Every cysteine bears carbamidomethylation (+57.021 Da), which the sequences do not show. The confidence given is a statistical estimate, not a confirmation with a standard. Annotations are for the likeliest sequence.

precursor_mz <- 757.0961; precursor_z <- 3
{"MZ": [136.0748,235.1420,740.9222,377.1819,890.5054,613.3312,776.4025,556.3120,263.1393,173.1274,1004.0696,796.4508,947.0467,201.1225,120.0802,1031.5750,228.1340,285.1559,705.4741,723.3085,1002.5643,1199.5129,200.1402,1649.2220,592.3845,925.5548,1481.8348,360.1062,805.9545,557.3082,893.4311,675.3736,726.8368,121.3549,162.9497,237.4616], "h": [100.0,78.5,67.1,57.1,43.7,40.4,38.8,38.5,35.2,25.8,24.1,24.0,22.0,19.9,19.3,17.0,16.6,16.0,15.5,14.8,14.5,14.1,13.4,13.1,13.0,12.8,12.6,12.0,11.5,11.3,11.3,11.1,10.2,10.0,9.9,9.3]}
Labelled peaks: 556.3120 (y6+), 613.3312 (y7+), 776.4025 (y8+), 1002.5643 (y10+), 890.5054 (y18++), 947.0467 (y19++), 1004.0696 (y20++), 263.1393 (b2+), 377.1819 (b3+), 796.4508 (y16-H2O++), 235.1420 (a2+), 200.1402 (int NL-CO), 228.1340 (int NL), 285.1559 (int NLG), 592.3845 (int PPKGVL), 136.0748 (imm(Y))
Potential peptides:
* YVNLGIEPPKGVLLYGPPGTGK, fairly confident
PTMs: none | Calculated monoisotopic mass: 2268.2518 Da | Precursor error: +6.5 ppm | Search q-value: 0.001 | Protein: 26S proteasome regulatory subunit 7 (rpt-1, Q18787) | Location: 203-224 | Residues whose order the peaks leave open: Y1-V2, G5-V12, P17-K22

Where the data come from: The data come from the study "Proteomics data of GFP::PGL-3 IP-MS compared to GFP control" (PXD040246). Sample organism: Caenorhabditis elegans. Recorded for this sample: material: embryos; treatment: heat stress (26 °C); extract: GFP-Trap immunoprecipitation. Proteins were digested with trypsin. MS2 spectra: HCD, acquired on Orbitrap Exploris 480.